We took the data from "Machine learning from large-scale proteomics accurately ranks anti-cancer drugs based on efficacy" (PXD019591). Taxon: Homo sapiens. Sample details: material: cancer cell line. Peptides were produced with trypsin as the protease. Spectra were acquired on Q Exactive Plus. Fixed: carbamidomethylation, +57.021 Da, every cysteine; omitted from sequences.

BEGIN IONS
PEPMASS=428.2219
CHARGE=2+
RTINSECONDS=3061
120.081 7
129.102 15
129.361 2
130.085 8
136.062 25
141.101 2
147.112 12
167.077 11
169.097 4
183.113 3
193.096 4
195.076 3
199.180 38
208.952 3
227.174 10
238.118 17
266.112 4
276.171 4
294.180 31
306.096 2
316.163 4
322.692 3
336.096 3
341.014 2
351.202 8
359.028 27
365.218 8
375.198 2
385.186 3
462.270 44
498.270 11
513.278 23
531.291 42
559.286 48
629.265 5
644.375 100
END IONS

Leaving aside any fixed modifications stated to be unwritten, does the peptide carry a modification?
Yes. The peptide carries the following: phosphorylation on S3.

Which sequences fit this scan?
ILS[Phospho]PAFK
Match probability: 99%

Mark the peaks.
* 120.081 = immonium F
* 129.102 = y1-H2O
* 130.085 = y1-NH3
* 141.101 = internal PA-CO
* 147.112 = y1
* 169.097 = internal PA
* 199.180 = a2
* 227.174 = b2
* 276.171 = y2-H2O
* 294.180 = y2
* 316.163 = internal PAF
* 322.692 = y6-H3PO4²⁺
* 336.096 = internal S[Phospho]PA
* 365.218 = y3
* 462.270 = y4
* 531.291 = y5-H3PO4
* 629.265 = y5
* 644.375 = y6-H3PO4

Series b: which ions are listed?
b2.

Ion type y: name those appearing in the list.
y1, y2, y3, y4 and y5.

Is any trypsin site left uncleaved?
It has none.